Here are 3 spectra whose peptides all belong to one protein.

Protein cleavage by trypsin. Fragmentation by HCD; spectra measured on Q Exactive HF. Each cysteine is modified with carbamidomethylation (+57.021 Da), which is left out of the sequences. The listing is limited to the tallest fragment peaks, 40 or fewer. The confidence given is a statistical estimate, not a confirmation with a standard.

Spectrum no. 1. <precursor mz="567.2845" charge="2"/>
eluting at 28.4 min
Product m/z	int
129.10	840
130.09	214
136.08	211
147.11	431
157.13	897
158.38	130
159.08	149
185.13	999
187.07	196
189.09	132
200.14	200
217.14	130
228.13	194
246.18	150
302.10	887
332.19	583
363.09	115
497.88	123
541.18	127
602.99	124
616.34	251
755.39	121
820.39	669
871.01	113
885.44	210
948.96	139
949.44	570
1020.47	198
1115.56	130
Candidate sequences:
1. LAEGM(+15.99)GNIGQK: 0.99
What each peak is: 185.13 b2+ | 157.13 a2+ | 129.10 y1-H2O+ | 820.39 y8+ | 332.19 y3+ | 949.44 y9+ | 147.11 y1+ | 616.34 y6+ | 130.09 y1-NH3+ | 885.44 y9-CH4SO+ | 200.14 NI-CO internal | 1020.47 y10+ | 187.07 EG internal | 228.13 NI internal | 159.08 EG-CO internal

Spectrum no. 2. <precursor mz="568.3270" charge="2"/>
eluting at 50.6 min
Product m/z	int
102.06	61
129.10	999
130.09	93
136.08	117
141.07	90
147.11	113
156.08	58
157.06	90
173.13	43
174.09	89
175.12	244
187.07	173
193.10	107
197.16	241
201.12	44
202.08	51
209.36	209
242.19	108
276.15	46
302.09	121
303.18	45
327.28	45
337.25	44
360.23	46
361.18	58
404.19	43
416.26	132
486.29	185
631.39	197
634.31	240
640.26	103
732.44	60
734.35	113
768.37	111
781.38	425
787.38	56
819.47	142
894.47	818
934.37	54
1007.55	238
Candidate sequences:
1. KIIFSESGVR: 0.99
What each peak is: 894.47 y8+ | 781.38 y7+ | 175.12 y1+ | 634.31 y6+ | 1007.55 y9+ | 242.19 b2+ | 102.06 immonium E | 327.28 a3+

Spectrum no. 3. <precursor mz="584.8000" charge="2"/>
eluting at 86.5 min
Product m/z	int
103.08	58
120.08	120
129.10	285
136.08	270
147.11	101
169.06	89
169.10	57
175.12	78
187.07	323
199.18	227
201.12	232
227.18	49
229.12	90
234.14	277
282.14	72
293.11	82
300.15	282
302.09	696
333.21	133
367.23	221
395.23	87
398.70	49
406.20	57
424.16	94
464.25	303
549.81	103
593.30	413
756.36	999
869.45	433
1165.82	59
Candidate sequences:
1. EGLLYEMVSK: 0.99
What each peak is: 756.36 y6+ | 869.45 y7+ | 593.30 y5+ | 187.07 b2+ | 464.25 y4+ | 129.10 y1-H2O+ | 300.15 b3+ | 234.14 y2+ | 136.08 immonium Y | 333.21 y3+ | 147.11 y1+ | 424.16 YEM internal | 169.06 b2-H2O+ | 395.23 b4-H2O+ | 293.11 YE internal | 282.14 b3-H2O+

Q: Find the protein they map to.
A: Exopolyphosphatase (BSQ49_02320, A0A3Q8CBB0, Liquorilactobacillus hordei).

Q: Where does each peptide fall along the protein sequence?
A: LAEGMGNIGQK (41-51), KIIFSESGVR (290-299), EGLLYEMVSK (300-309).

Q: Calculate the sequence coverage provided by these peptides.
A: That is 31 of 312 residues, so 10%.